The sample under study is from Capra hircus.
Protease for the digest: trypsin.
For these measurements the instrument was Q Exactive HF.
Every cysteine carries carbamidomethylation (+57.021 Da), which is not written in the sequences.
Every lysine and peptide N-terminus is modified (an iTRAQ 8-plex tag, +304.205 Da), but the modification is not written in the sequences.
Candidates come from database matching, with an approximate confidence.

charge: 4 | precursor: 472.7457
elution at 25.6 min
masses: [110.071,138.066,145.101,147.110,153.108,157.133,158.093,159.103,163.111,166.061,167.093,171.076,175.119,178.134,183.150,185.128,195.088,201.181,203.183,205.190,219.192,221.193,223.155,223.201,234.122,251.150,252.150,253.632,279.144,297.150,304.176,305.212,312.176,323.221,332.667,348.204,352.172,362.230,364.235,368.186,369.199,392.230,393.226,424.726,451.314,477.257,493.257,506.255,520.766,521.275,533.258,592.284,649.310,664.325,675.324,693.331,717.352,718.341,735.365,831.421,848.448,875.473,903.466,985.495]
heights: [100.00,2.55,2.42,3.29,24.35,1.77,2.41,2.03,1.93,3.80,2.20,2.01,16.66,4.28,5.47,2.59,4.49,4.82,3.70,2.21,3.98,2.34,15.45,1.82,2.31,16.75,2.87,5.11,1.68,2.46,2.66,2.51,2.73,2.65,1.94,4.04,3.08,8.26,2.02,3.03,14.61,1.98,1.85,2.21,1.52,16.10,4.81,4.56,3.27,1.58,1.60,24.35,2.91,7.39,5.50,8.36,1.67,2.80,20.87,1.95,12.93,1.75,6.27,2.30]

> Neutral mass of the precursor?
1886.954 Da [(m/z − 1.00728) × 4].

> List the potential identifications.
GDDTPLHLAASHGHR [secure, 99%]

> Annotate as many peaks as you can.
H immonium = 110.071, b3 = 592.284, y7 = 735.365, int(LH) = 251.150, y1 = 175.119, b2 = 477.257, int(LH-CO) = 223.155, y3 = 369.199, y8 = 848.448, b4 = 693.331, b1 = 362.230, y6 = 664.325, b6 = 903.466, b4-H2O = 675.324, y4(2+) = 253.632, y9(2+) = 493.257, y4 = 506.255, int(HG) = 195.088, int(PLH) = 348.204, b7(2+) = 520.766, y3-NH3 = 352.172, y7(2+) = 368.186, y7-NH3 = 718.341, y2 = 312.176, int(LA) = 185.128, intact tag = 305.212, y5(2+) = 297.150, y1-NH3 = 158.093, y9 = 985.495, y8(2+) = 424.726, int(HG-CO) = 167.093, int(LHL) = 364.235, y8-NH3 = 831.421, y6(2+) = 332.667, int(HLAA) = 393.226, int(LA-CO) = 157.133, a6 = 875.473, y7-H2O = 717.352

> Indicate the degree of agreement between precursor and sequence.
We calculate m/z 472.7486, so the error is -6.2 ppm.

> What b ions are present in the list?
b1, b2, b3, b4, b6 and b7.

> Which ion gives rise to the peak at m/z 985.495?
The annotation at m/z 985.495 is y9, which stands for the last 9 residues (HLAASHGHR), charge 1+.

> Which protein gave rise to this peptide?
Scaffold protein ILK (ILK, A0A8C2RIQ7), residues 66 to 80.